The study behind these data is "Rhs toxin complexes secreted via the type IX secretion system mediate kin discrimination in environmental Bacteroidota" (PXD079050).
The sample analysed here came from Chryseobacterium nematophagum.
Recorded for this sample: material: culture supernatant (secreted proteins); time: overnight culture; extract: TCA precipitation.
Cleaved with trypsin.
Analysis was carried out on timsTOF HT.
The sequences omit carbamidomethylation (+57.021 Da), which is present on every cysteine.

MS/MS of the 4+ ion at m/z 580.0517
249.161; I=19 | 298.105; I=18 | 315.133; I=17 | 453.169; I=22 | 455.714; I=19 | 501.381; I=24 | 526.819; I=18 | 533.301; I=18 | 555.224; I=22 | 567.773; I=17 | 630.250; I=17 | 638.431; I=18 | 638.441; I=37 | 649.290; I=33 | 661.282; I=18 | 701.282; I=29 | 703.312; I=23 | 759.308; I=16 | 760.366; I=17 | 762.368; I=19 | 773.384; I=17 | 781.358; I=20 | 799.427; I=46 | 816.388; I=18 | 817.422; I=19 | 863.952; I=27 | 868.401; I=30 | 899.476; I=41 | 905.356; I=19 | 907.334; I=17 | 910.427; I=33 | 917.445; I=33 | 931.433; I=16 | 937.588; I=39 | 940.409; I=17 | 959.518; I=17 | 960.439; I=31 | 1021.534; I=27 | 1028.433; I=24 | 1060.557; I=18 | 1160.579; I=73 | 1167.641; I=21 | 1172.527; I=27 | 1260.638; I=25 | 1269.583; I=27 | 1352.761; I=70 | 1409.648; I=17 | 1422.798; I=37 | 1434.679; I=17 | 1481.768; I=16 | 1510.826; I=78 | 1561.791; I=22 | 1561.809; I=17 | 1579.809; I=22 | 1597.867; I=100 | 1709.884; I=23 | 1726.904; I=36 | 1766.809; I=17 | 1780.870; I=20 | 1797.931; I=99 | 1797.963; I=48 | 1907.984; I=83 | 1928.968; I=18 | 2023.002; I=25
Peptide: YLDQAESSAGKDN[Deamidated]GEIHLLKK [almost certain]
Molecular formula: C100H161N27O36; Calculated mass: 2316.1598 Da; Error: +7.7 ppm; Cleavages seen: 10 of 20; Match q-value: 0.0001; Protein: Tetratricopeptide repeat protein (D1632_02205, A0A3M7LGY9); Observed mass: 2316.178 Da; Order not shown by the fragments: Y1-Q4, S8-A9, G10-K11, G14-I16, L18-K21
Fragment ions:
a2 249.161
DQA internal 315.133
y4 501.381
y9(2+) 526.819
y5 638.431
y15(2+) 799.427
y16(2+) 863.952
y17(2+) 899.476
y8 937.588
y10 1167.641
y12 1352.761
y14 1510.826
y15 1597.867
y16-NH3 1709.884
y16 1726.904
y17 1797.931
y18-H2O 1907.984
y19-H2O 2023.002